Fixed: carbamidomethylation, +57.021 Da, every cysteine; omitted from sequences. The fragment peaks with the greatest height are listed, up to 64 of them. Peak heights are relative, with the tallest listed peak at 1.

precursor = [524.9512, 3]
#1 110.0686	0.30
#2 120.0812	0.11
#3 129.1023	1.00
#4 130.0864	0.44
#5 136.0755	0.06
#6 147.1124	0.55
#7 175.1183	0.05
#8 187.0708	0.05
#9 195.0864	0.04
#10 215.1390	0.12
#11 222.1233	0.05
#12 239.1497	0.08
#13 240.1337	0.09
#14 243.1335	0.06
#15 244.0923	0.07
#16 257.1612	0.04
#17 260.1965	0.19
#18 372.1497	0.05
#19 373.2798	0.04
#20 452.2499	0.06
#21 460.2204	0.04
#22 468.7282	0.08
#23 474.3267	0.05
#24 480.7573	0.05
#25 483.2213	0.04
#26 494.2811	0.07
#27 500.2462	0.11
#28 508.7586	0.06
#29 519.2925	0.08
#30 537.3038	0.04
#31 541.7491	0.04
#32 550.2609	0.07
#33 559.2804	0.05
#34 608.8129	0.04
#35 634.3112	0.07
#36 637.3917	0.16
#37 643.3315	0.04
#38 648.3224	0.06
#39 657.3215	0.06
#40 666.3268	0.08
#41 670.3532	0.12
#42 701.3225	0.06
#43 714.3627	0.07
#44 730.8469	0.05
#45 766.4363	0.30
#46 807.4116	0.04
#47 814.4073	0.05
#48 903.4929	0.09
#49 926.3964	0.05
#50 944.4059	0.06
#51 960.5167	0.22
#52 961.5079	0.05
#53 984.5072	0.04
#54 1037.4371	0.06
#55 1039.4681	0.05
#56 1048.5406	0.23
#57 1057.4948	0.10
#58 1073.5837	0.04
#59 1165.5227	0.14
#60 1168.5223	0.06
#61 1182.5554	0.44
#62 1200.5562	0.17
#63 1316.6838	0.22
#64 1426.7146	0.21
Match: KQGGEIGHEYTLIK [0.99]
Formula: C70H113N19O22
Mass error: +0.6 ppm
Share of listed intensity explained: 79%
Bonds covered: 10 of 13
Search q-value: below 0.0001
Taxon: Sordaria macrospora
Measured neutral mass: 1571.832 Da
Peak annotations: immonium H (110.0686); b2-H2O++ (120.0812); y1-H2O (129.1023); y1-NH3 (130.0864); immonium Y (136.0755); y1 (147.1124); int(GE) (187.0708); int(GH) (195.0864); int(TL) (215.1390); b2-H2O (239.1497); b2-NH3 (240.1337); int(EI) (243.1335); int(GGE) (244.0923); b2 (257.1612); y2 (260.1965); int(QGGE) (372.1497); y3 (373.2798); y7++ (452.2499); b9-NH3++ (460.2204); b9++ (468.7282); y4 (474.3267); y8++ (480.7573); b5-NH3 (483.2213); b5 (500.2462); y9++ (537.3038); b10-NH3++ (541.7491); b10++ (550.2609); y5 (637.3917); b12-H2O++ (648.3224); b12++ (657.3215); b7 (670.3532); y13-NH3++ (714.3627); y6 (766.4363); b8 (807.4116); y7 (903.4929); y8 (960.5167); y9 (1073.5837); b11-H2O (1182.5554); b11 (1200.5562); y12 (1316.6838); b13 (1426.7146)

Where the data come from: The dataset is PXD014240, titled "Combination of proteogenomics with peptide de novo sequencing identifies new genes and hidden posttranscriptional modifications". Organism of origin: Sordaria macrospora. Experimental condition: strain: R19027 (wild type); genotype: wild type; genome: PRJNA391581; material: mycelium; time: 7 days; medium: BMM liquid medium; method: trypsin digestion, pH 8. The peptides come from proteins digested with trypsin.